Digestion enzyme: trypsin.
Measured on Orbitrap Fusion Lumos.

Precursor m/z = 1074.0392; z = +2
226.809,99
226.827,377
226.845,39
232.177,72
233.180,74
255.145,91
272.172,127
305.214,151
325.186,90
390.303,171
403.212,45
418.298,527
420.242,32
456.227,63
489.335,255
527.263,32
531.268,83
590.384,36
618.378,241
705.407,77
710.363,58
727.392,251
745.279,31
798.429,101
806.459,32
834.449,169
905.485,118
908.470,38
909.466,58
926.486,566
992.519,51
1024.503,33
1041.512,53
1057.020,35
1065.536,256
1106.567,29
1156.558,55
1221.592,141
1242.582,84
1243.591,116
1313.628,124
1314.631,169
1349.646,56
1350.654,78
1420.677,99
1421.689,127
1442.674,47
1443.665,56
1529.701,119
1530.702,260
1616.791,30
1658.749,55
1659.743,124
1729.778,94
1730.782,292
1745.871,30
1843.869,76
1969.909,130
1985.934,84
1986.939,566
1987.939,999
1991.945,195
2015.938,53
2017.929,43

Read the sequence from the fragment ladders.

The precursor appears at m/z 1074.0392 with charge 2+; its neutral mass is 2146.064 Da.

y series read C-terminus first; origin at water plus a proton (19.018):
y2 272.172: +253.154 = a gap (could be P + R, in either order)
y3 403.212: +131.040 = M
y4 531.268: +128.056 = Q
y6 727.392: +196.124 = a gap (could be P + V, in either order)
y7 798.429: +71.037 = A
y8 926.486: +128.057 = Q
y9 1041.512: +115.026 = D
y11 1242.582: +201.070 = a gap (could be N + S, in either order)
y12 1313.628: +71.046 = A
y13 1442.674: +129.046 = E
y14 1529.701: +87.027 = S
y15 1658.749: +129.048 = E
y16 1729.778: +71.029 = A
The last y ion falls 417.29 short of MH+, which corresponds to L/I with the terminal +304.21

b series, reading in from the N-terminus, initial value a proton (1.007):
b1 418.298: +417.291 = L/I with the terminal +304.21
b2 489.335: +71.037 = A
b3 618.378: +129.043 = E
b4 705.407: +87.029 = S
b5 834.449: +129.042 = E
b6 905.485: +71.036 = A
b7 992.519: +87.034 = S
b8 1106.567: +114.048 = N
b9 1221.592: +115.025 = D
b10 1349.646: +128.054 = Q
b11 1420.677: +71.031 = A
b13 1616.791: +196.114 = a gap (could be P + V, in either order)

Together the steps give (tmtpro)-LAESEASNDQA(196.114 Da)QM(253.154 Da), with each open stretch written as its mass. Each L may be isoleucine.

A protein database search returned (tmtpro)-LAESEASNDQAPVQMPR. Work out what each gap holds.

- PV: calculated 196.121, observed 196.114
- PR: calculated 253.154, observed 253.154
Whole peptide: calculated 2146.065 Da, measured 2146.064.

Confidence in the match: 99%
Interpreted peaks:
mz,ion
272.172,y2 +PR
403.212,y3 +M
531.268,y4 +Q
727.392,y6 +PV
798.429,y7 +A
926.486,y8 +Q
1041.512,y9 +D
1242.582,y11 +SN
1313.628,y12 +A
1442.674,y13 +E
1529.701,y14 +S
1658.749,y15 +E
1729.778,y16 +A
418.298,b1 +(tmtpro)-L
489.335,b2 +A
618.378,b3 +E
705.407,b4 +S
834.449,b5 +E
905.485,b6 +A
992.519,b7 +S
1106.567,b8 +N
1221.592,b9 +D
1349.646,b10 +Q
1420.677,b11 +A
1616.791,b13 +PV
255.145,y2-NH3
710.363,y6-NH3
909.466,y8-NH3
390.303,a1
590.384,a3
806.459,a5
1065.536,prec-NH3(2+)
325.186,int. PVQ
456.227,int. PVQM
305.214,tag ion
1243.591,y11 isotope
1314.631,y12 isotope
1350.654,b10 isotope
1421.689,b11 isotope
1443.665,y13 isotope